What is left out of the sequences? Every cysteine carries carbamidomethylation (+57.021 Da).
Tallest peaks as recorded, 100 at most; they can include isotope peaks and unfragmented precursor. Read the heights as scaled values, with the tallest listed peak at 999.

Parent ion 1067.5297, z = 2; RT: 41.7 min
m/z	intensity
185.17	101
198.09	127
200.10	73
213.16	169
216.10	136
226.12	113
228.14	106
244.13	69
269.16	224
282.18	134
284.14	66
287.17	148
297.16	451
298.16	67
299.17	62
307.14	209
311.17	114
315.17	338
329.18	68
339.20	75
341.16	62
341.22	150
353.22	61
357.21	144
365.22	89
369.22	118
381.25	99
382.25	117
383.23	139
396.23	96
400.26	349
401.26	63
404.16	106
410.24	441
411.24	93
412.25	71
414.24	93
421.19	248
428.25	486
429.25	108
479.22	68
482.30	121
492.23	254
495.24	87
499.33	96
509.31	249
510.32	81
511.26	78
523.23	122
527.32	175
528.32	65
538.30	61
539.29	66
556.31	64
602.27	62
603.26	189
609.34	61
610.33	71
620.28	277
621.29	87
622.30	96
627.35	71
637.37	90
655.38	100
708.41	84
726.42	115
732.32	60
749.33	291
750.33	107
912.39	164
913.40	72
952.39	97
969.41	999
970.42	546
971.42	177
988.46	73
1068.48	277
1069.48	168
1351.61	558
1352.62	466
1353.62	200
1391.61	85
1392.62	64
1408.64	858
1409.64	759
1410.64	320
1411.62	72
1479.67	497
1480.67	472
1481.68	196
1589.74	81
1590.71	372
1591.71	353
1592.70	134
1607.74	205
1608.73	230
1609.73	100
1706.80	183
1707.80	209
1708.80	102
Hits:
  AGSVLVQAGPWVGYEQANCK: 99%
Modified residues: only the fixed ones; Formula: C94H144N26O29S; Mass error: +6.3 ppm; Share of listed intensity explained: 82%; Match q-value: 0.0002; Protein: Beta-crystallin B2 (CRYBB2, P43320); Residues: 49-68; Organism: Homo sapiens; Order not fixed by the main ion series: A1-S3, P10-V12, C19-K20
Annotation: y8 (969.41) | y12 (1408.64) | y12+i (1409.64) | y11 (1351.61) | y8+i (970.42) | y13 (1479.67) | b5 (428.25) | y13+i (1480.67) | y11+i (1352.62) | b4-H2O (297.16) | b5-H2O (410.24) | y14-NH3 (1590.71) | y14-NH3+i (1591.71) | a5 (400.26) | b4 (315.17) | y12+2i (1410.64) | y6 (749.33) | y5 (620.28) | y4 (492.23) | b6-H2O (509.31) | y3 (421.19) | y14+i (1608.73) | y15+i (1707.80) | y2 (307.14) | y14 (1607.74) | y11+2i (1353.62) | y13+2i (1481.68) | y5-NH3 (603.26) | y15 (1706.80) | y8+2i (971.42) | b6 (527.32) | internal VL (213.16) | y7 (912.39) | internal LVQ (341.22) | a4 (287.17) | internal GSVL (357.21) | b3 (216.10) | y14-NH3+2i (1592.70) | b3-H2O (198.09) | b8 (726.42) | internal AGP (226.12) | b5+i (429.25) | y6+i (750.33) | internal VQ (228.14) | y3-NH3 (404.16) | y15+2i (1708.80) | internal VL-CO (185.17) | y14+2i (1609.73) | b7 (655.38) | y8-NH3 (952.39) | b5-H2O+i (411.24) | b7-H2O (637.37) | y5+i (621.29) | y12-NH3 (1391.61) | b8-H2O (708.41) | y14-H2O (1589.74) | b6-H2O+i (510.32) | internal QA (200.10) | y7+i (913.40) | internal GSV (244.13) | b4-H2O+i (298.16) | b6+i (528.32) | y12-NH3+i (1392.62) | a5+i (401.26) | internal VQA (299.17)

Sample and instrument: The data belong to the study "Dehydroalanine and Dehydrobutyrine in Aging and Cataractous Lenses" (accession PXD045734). The sample derives from Homo sapiens. Conditions of this sample: material: lens fiber cells; extract: urea-insoluble fraction; lens region: outer nucleus. Proteolytic enzyme: trypsin. MS2 spectra: HCD, acquired on Q Exactive.